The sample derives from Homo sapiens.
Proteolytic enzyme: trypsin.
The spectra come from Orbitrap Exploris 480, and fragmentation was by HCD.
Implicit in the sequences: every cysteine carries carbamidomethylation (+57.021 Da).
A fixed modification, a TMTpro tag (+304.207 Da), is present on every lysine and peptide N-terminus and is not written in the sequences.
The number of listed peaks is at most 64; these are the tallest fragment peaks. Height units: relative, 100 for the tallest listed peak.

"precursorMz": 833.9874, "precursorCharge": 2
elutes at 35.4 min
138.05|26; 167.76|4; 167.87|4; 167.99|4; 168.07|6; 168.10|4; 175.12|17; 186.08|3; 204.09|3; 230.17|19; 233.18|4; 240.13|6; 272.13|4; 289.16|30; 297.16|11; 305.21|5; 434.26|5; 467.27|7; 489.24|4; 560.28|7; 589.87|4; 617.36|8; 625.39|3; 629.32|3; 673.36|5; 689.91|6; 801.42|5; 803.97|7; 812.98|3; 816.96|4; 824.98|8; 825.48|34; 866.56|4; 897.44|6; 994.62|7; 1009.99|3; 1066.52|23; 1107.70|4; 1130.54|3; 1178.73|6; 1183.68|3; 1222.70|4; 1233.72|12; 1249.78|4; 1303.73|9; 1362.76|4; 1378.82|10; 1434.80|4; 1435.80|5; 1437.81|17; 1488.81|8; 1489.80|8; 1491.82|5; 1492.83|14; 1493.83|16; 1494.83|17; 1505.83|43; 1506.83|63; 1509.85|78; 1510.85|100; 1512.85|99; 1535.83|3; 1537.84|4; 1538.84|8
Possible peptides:
#1 EKQLAAENR (confidence 99%)
Formula: C59[13C]14H125N17[15N]4O22
Theoretical neutral mass: 1665.9659 Da
Precursor error: -3.4 ppm
Share of listed intensity explained: 22%
Cleavages seen: 8 of 8
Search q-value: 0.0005
From protein: Myosin-9 (MYH9, P35579)
Residues: 859-867
Observed mass: 1665.960 Da
Residues the ladder does not order: none
Peak labels: 175.12 (y1), 289.16 (y2), 489.24 (y4), 560.28 (y5), 673.36 (y6), 801.42 (y7), 1233.72 (y8), 617.36 (y8^2+), 434.26 (b1), 866.56 (b2), 994.62 (b3), 1107.70 (b4), 1178.73 (b5), 589.87 (b5^2+), 1249.78 (b6), 625.39 (b6^2+), 1378.82 (b7), 689.91 (b7^2+), 272.13 (y2-17), 824.98 (precursor-18^2+), 825.48 (precursor-17^2+), 305.21 (intact tag)